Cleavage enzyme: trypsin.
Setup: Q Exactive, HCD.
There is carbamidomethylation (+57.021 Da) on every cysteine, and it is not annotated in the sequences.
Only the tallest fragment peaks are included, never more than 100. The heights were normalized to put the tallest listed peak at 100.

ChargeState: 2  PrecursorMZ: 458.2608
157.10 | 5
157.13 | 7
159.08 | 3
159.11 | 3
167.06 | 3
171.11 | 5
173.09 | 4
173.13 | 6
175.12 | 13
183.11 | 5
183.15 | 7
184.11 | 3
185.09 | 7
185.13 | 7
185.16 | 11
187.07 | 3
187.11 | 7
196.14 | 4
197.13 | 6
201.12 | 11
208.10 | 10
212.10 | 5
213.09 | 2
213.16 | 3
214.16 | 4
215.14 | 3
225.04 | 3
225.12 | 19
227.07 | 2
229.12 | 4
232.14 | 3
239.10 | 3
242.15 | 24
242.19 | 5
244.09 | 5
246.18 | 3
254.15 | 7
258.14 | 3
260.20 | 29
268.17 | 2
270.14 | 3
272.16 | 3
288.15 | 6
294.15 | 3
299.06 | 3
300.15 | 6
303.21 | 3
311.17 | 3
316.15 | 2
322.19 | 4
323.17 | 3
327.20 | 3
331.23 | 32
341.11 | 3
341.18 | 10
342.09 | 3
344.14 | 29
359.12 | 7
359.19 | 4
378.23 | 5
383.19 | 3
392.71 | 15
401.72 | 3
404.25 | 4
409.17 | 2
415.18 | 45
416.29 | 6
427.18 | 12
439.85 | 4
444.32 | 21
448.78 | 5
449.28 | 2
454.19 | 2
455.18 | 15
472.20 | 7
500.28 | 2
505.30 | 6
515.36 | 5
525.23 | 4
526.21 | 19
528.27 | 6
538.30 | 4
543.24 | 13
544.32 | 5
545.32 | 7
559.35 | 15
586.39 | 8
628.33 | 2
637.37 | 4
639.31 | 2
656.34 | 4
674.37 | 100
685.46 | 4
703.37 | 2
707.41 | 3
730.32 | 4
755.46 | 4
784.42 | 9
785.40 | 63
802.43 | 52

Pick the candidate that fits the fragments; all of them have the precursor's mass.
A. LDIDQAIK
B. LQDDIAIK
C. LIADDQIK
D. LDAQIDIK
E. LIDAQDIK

LQDDIAIK, candidate B. Compare the matched b and y ions: 6 for A, 9 for B, 5 for C, 6 for D and 4 for E.

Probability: 99%
Annotated peaks:
y6+: 674.37
y7-NH3+: 785.40
y7+: 802.43
internal-DDIA: 415.18
y3+: 331.23
y2+: 260.20
internal-DDI: 344.14
b2+: 242.15
y4+: 444.32
b2-NH3+: 225.12
b4-NH3+: 455.18
y7-H2O++: 392.71
y5+: 559.35
internal-DI-CO: 201.12
y7-H2O+: 784.42
internal-IA: 185.13
internal-IA-CO: 157.13
internal-QDD: 359.12
b4+: 472.20
internal-DIA: 300.15
internal-QD: 244.09
y2-H2O+: 242.19
a2+: 214.16
internal-DI: 229.12
y7++: 401.72
b4-H2O+: 454.19